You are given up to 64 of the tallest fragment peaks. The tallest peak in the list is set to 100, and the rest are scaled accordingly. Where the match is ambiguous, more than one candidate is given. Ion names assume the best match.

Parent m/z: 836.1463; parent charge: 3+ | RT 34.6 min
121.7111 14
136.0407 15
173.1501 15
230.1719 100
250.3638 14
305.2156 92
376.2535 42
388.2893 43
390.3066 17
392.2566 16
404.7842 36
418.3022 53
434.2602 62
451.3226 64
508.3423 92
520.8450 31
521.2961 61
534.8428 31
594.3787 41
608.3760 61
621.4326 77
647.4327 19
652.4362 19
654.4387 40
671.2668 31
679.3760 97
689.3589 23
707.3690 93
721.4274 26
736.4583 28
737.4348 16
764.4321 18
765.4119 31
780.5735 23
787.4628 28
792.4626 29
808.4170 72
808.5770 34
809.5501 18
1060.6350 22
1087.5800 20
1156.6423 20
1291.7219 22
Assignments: 451.3226 -> y1 | 508.3423 -> y2 | 621.4326 -> y3 | 736.4583 -> y4 | 376.2535 -> b1 | 404.7842 -> b2(2+) | 534.8428 -> b4(2+) | 608.3760 -> b5(2+) | 721.4274 -> b7(2+) | 780.5735 -> a2 | 671.2668 -> internal PESQND | 305.2156 -> cleaved tag
Proposed sequence: [+304.2071]-AK[+304.2071]PYFPESQNDIGK[+304.2071]
Match confidence: high, 99%
Other candidates: none
PTMs: a TMTpro tag on the N-terminus, a TMTpro tag on K2 and a TMTpro tag on K14 | Calculated mass: 2505.4049 Da | Precursor mass error: +4.8 ppm | Bonds covered: 9 of 13 | Source protein: Ankyrin-3 (Ank3, G5E8K5) | Protein positions: 1848-1861 | Species: Mus musculus

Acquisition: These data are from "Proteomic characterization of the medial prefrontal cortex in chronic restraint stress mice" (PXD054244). The sample material stems from Mus musculus. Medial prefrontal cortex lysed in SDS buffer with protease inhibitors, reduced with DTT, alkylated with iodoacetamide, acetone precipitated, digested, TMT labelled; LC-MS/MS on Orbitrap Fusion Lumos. Sample conditions: material: medial prefrontal cortex. Cleavage enzyme: trypsin. The mass spectrometer was Orbitrap Fusion Lumos.